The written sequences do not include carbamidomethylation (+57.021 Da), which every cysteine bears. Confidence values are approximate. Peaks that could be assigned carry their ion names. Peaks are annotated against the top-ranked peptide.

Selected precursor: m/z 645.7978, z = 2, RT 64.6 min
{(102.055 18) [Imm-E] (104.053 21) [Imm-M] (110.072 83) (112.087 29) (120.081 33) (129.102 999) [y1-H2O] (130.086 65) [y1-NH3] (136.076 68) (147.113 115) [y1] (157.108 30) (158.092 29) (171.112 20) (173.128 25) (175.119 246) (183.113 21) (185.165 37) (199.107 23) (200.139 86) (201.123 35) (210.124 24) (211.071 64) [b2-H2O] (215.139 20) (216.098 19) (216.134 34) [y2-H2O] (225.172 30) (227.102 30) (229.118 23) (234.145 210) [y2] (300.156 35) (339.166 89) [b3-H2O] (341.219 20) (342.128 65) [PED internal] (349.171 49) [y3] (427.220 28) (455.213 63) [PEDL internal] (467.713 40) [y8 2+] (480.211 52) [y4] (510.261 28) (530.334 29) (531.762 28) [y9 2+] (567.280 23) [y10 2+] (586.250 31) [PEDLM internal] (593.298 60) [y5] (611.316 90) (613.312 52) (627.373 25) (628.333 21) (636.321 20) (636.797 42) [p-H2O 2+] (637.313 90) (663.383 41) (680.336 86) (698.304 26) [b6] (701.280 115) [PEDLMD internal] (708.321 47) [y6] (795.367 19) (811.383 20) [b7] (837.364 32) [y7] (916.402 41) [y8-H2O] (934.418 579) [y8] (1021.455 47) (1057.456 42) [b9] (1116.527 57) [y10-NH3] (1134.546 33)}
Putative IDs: {"[+27.9949]-EAKPEDLMDSK": "80%"}
Measured neutral mass: 1289.581 Da

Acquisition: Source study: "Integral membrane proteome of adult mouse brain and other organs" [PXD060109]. The sample was sourced from Mus musculus. Label-free quantitative proteomics of integral membrane fractions from brain and other organs of adult wild-type mice, used to compare the abundance of calcium transport systems (PMCA, NCX, SERCA) across tissues. There is one run per tissue. Experimental condition: genotype: wild type; material: skeletal muscle; extract: integral membrane fraction (carbonate-extracted); time: adult. Cleaved with trypsin.